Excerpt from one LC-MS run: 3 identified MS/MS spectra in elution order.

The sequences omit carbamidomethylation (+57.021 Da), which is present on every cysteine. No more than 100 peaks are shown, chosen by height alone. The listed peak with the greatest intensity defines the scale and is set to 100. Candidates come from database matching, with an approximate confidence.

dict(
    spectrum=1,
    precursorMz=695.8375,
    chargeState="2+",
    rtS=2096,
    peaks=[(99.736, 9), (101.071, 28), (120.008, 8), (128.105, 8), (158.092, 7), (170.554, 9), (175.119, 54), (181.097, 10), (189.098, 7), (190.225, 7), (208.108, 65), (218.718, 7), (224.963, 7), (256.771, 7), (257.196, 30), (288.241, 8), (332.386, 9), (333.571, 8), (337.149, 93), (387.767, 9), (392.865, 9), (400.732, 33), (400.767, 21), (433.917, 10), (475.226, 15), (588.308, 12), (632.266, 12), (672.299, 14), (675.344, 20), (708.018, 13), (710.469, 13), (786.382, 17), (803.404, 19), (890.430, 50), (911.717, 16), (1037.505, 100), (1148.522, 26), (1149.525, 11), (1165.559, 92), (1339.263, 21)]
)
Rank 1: QPQFSQSINADR, probability 0.99
Mass error: -2.3 ppm | Neutral mass: 1389.660 Da
Assigned peaks: a1 101.071, y1-NH3 158.092, y1 175.119, b2-H2O 208.108, b3-NH3 337.149, y4 475.226, y5 588.308, y6 675.344, y7-NH3 786.382, y7 803.404, y8 890.430, y9 1037.505, y10-NH3 1148.522, y10-NH3 M+1 1149.525, y10 1165.559

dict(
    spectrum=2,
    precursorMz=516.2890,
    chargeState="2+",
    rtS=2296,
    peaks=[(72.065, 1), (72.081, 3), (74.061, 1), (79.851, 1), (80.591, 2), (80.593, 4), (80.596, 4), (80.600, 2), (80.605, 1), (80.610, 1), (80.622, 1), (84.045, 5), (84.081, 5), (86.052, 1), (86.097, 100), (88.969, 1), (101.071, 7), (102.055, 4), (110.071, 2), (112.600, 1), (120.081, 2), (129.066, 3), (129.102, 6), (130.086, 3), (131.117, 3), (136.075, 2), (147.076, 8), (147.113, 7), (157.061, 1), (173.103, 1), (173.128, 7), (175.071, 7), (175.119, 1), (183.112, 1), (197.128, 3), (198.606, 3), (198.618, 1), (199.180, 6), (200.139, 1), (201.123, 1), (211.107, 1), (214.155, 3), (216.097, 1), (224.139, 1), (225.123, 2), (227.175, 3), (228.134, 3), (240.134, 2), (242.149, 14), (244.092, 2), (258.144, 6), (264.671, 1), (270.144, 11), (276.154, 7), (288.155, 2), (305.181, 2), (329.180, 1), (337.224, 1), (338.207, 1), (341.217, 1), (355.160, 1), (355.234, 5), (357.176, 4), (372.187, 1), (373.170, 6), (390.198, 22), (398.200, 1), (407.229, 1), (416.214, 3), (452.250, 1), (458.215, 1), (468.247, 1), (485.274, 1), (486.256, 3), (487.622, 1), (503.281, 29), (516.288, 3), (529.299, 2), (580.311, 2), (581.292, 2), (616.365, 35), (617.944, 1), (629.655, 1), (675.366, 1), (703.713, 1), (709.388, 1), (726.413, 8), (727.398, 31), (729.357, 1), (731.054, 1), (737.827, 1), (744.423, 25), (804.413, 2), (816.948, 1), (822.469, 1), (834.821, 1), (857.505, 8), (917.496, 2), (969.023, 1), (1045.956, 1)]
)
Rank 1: SSIQILNEK, probability 0.99
Mass error: -2.4 ppm | Neutral mass: 1030.563 Da
Assigned peaks: imm. E-H2O 84.045, imm. K-NH3 84.081, imm. L/I 86.097, imm. Q 101.071, imm. E 102.055, y1-H2O 129.102, y1-NH3 130.086, a2 147.076, y1 147.113, b2-H2O 157.061, int SI-CO 173.128, b2 175.071, int SI-H2O 183.112, int IL-CO 199.180, int LN-CO 200.139, int SI 201.123, int IQ-CO 214.155, int NE-CO 216.097, int IL 227.175, int LN 228.134, int IQ 242.149, int NE 244.092, y2-H2O 258.144, b3-H2O 270.144, y2 276.154, b3 288.155, int SIQ 329.180, int ILN 341.217, int IQI 355.234, int LNE 357.176, y3-H2O 372.187, y3-NH3 373.170, y3 390.198, b4-H2O 398.200, b4 416.214, y4-H2O 485.274, y4-NH3 486.256, y4 503.281, precursor^2 516.288, b5 529.299, y5 616.365, y6-H2O 726.413, y6-NH3 727.398, y6 744.423, y7 857.505

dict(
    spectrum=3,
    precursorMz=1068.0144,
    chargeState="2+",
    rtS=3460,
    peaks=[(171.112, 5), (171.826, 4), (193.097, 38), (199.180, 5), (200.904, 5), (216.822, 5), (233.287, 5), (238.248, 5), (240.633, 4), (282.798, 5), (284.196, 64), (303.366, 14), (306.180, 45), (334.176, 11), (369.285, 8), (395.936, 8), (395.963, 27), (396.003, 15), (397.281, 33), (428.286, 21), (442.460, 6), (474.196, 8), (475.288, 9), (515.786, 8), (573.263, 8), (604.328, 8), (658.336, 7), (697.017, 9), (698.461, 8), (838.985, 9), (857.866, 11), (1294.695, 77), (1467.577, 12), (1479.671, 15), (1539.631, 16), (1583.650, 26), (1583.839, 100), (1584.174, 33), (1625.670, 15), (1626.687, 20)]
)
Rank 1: GIILISSEEDETDEETLNK, probability 0.90
Mass error: -1.1 ppm | Neutral mass: 2134.014 Da
Assigned peaks: b2 171.112, b3 284.196, a4 369.285, b4 397.281, y4 475.288, y5 604.328, y14 1625.670, y14 M+1 1626.687

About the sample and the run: The sample under study is from Schistosoma mansoni. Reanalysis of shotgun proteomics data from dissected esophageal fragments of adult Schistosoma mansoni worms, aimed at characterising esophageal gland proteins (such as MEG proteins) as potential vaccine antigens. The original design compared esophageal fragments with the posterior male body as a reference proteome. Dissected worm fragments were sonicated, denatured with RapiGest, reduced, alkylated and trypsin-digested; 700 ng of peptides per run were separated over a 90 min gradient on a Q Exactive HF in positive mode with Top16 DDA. Sample conditions: material: esophageal fragment of adult worm; time: adult, 45 days after mouse infection. Digested with trypsin. Run on Q Exactive HF.